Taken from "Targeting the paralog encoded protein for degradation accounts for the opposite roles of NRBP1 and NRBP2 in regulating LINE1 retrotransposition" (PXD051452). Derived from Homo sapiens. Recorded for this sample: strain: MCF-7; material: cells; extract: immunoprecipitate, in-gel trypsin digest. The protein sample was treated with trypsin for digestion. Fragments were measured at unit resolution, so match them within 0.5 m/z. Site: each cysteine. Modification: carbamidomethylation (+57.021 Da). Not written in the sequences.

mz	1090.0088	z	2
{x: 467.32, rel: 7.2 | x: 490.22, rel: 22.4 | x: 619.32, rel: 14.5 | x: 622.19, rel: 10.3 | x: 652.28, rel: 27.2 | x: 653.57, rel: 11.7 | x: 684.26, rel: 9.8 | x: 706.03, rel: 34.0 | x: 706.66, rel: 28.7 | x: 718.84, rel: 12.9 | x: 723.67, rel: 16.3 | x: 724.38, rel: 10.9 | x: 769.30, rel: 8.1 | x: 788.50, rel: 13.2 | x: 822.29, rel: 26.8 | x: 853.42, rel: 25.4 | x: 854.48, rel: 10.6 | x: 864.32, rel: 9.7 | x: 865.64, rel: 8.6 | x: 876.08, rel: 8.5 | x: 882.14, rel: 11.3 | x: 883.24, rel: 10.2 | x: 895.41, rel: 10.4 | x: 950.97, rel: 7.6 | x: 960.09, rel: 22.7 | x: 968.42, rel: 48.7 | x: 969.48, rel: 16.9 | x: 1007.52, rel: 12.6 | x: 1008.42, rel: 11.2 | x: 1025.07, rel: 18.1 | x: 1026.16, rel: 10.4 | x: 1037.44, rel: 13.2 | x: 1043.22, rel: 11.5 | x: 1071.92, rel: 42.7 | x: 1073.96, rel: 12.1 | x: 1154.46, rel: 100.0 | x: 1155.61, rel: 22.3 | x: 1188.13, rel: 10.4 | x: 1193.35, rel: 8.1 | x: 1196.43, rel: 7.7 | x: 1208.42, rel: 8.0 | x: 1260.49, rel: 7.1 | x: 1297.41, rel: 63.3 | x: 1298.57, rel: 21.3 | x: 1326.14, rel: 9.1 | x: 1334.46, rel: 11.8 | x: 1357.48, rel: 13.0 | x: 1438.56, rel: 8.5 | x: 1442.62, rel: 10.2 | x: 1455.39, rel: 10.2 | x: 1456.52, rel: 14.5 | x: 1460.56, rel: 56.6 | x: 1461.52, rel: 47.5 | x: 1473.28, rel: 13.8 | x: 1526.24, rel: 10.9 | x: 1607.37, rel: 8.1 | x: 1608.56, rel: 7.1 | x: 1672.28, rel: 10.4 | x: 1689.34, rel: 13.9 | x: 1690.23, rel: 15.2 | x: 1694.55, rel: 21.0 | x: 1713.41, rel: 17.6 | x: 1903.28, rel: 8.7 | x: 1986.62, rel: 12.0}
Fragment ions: 490.22 -> y4 | 619.32 -> y5 | 706.03 -> y6 | 853.42 -> y7 | 968.42 -> y8 | 1154.46 -> y10 | 1297.41 -> y11 | 1460.56 -> y12 | 1694.55 -> y14 | 882.14 -> b7 | 1442.62 -> y12-18 | 467.32 -> b4-18 | 864.32 -> b7-18 | 1007.52 -> b8-18 | 1193.35 -> b10-18 | 854.48 -> y7 iso1 | 969.48 -> y8 iso1 | 1155.61 -> y10 iso1 | 1298.57 -> y11 iso1 | 1461.52 -> y12 iso1
Sequences that fit:
- IEIESFYE(+14.02)GEDFSETLTR [0.90]
Modified residues: methylation on E8
Theoretical neutral mass: 2178.0005 Da
Error: +1.2 ppm
Cleavages seen: 9 of 17
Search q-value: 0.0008
Protein match: Endoplasmic reticulum chaperone BiP (HSPA5, P11021)
Protein positions: 307-324
Residues whose order the peaks leave open: I1-E4, S5-F6, G9-E10, T15-R18